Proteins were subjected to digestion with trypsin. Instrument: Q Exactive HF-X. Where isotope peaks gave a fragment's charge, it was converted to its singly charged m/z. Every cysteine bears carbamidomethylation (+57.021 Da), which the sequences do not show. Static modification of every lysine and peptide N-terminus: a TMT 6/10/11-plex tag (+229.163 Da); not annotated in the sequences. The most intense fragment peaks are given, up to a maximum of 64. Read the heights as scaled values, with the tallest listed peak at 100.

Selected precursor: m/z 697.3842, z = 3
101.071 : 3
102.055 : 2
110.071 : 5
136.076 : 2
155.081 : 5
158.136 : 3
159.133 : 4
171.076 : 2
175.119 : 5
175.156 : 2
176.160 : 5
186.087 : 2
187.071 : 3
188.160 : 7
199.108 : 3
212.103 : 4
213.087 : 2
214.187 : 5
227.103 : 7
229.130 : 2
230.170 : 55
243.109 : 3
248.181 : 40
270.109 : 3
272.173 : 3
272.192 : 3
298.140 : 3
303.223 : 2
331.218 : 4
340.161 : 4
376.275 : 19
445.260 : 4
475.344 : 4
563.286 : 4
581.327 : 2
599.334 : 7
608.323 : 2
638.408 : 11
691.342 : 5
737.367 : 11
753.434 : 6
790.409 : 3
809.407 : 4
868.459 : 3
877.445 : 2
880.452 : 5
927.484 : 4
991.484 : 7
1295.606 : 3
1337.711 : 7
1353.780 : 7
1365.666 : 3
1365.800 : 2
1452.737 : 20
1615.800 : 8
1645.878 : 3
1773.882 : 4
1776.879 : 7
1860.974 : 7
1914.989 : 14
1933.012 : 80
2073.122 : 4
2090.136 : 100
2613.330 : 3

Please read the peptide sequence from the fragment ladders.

The precursor ion (m/z 697.3842, charge 3+) has a neutral mass of 2089.131 Da.

The y ions, taken from the C-terminus, build up from water plus a proton (19.018):
y1 376.275: +357.257 = K(+229.16)
y2 475.344: +99.069 = V
y3 638.408: +163.064 = Y
y4 753.434: +115.026 = D
y5 868.459: +115.025 = D
y? 1353.780: +485.321 = maybe K(+229.16) + Q; order not shown
y? 1645.878: +292.098 = maybe E + Y; order not shown
The whole peptide (MH+) lies 444.26 above the last y ion, matching maybe N + T, or Q + S, after taking off the terminal +229.16; order not shown

b ladder, starting at 1.007 for a proton, read from the N-terminus:
b1 331.218: +330.211 = T with the terminal +229.16
b2 445.260: +114.042 = N
b3 608.323: +163.063 = Y
b4 737.367: +129.044 = E
b? 1337.711: +600.344 = an unread stretch
b? 1452.737: +115.026 = D
b? 1615.800: +163.063 = Y
From the end of the b ladder to the whole peptide (MH+, less water): 456.33 = maybe K(+229.16) + V; order not shown

That gives TNYE{485.321}DDYVK; these steps do not settle the rest.

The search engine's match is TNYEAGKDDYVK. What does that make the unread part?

Gap 485.321 -> AGK[TMT6plex] (485.316)
Whole peptide: calculated 2089.130 Da, measured 2089.131.

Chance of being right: 99%
Assignments:
m/z 2090.136: precursor+
m/z 230.170: whole tag
m/z 1452.737: b9+
m/z 376.275: y1+
m/z 737.367: b4+
m/z 638.408: y3+
m/z 1615.800: b10+
m/z 1353.780: y8+
m/z 1337.711: b8+
m/z 753.434: y4+
m/z 331.218: b1+
m/z 475.344: y2+
m/z 445.260: b2+
m/z 868.459: y5+
m/z 1645.878: y10+
m/z 303.223: a1+
m/z 136.076: immonium Y
m/z 608.323: b3+
m/z 102.055: immonium E